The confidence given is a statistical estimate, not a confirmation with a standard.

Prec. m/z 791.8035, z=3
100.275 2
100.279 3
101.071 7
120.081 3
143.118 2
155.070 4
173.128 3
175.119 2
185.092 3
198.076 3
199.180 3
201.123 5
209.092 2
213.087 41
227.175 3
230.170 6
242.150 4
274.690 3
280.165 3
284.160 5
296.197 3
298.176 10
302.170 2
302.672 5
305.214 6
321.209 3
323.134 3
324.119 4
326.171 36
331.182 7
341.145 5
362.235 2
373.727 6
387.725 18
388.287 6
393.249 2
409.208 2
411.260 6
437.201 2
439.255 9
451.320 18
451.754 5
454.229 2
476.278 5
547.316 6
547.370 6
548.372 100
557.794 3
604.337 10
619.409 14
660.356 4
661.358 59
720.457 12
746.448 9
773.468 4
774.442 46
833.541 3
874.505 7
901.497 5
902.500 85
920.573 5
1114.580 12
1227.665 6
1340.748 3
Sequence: (+304.21)-GNAGGIQPDLLISLTAPK(+304.21) - near certain, 99%
Modified residues: a TMTpro tag on the N-terminus and a TMTpro tag on K18
Molecular formula: C94[13C]14H183N23[15N]4O31
Calculated mass: 2372.3924 Da
Precursor error: -1.6 ppm
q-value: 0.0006
From protein: NAD(P)H-hydrate epimerase (NAXE, Q8NCW5)
Protein positions: 228-245
Organism: Homo sapiens
Order not shown by the fragments: P8-D9
Peak annotations:
100.275 2 ?
100.279 3 ?
101.071 7 imm Q
120.081 3 ?
143.118 2 ?
155.070 4 ?
173.128 3 internal IS-CO
175.119 2 ?
185.092 3 internal PD-CO
198.076 3 ?
199.180 3 internal LL-CO
201.123 5 internal IS
209.092 2 ?
213.087 41 internal PD
227.175 3 internal LL
230.170 6 ?
242.150 4 internal IQ
274.690 3 y2^2
280.165 3 ?
284.160 5 internal SLT-H2O
296.197 3 ?
298.176 10 ?
302.170 2 internal SLT
302.672 5 ?
305.214 6 intact tag
321.209 3 ?
323.134 3 ?
324.119 4 ?
326.171 36 internal PDL
331.182 7 ?
341.145 5 internal QPD
362.235 2 b1
373.727 6 ?
387.725 18 ?
388.287 6 ?
393.249 2 ?
409.208 2 ?
411.260 6 ?
437.201 2 ?
439.255 9 internal PDLL
451.320 18 y1
451.754 5 ?
454.229 2 internal IQPD
476.278 5 b2
547.316 6 b3
547.370 6 ?
548.372 100 y2
557.794 3 ?
604.337 10 b4
619.409 14 y3
660.356 4 ?
661.358 59 b5
720.457 12 y4
746.448 9 a6
773.468 4 ?
774.442 46 b6
833.541 3 y5
874.505 7 a7
901.497 5 ?
902.500 85 b7
920.573 5 y6
1114.580 12 b9
1227.665 6 b10
1340.748 3 b11

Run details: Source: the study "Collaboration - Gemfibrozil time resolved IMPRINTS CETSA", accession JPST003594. The sample analysed here came from Homo sapiens. The sample: strain: PC3; fraction: 18. The digesting enzyme was trypsin. Tandem mass spectra were obtained on Q Exactive by means of HCD fragmentation.